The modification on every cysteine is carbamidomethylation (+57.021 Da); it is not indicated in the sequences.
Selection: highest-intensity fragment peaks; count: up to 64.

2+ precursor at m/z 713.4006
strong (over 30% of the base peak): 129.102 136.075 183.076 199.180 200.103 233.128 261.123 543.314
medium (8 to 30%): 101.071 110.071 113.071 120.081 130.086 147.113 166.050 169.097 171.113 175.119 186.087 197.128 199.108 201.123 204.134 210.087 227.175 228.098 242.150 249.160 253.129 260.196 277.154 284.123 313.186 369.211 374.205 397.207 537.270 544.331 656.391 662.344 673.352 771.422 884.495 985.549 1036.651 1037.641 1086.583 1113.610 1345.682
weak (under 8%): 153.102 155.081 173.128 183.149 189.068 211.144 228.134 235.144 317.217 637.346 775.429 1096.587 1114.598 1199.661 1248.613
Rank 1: AQIQTLDIPGEIK [confident, 99%]
Theoretical neutral mass: 1424.7875 Da
Precursor mass error: -0.6 ppm
Intensity explained: 40%
Cleavages seen: 8 of 12
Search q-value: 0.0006
Protein match: Tr-type G domain-containing protein (PANT1444_LOCUS10410, A0A7S0ELL7)
Residues: 364-376
Cleavage: one end was not made by the enzyme
Stretches of unproven order: A1-Q2, T5-L6, P9-E11
Peak labels: 147.11 (y1 +K), 260.20 (y2 +I), 543.31 (y5 +PGE), 656.39 (y6 +I), 771.42 (y7 +D), 985.55 (y9 +TL), 1113.61 (y10 +Q), 200.10 (b2 +AQ), 313.19 (b3 +I), 129.10 (y1-H2O), 130.09 (y1-NH3), 1096.59 (y10-NH3), 183.08 (b2-NH3), 284.12 (int. PGE), 397.21 (int. IPGE), 101.07 (Q immonium)

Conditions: organism=Phaeocystis antarctica. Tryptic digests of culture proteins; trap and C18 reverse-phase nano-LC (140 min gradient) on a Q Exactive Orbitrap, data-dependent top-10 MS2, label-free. Proteolytic enzyme: trypsin. Analysis was carried out on Q Exactive.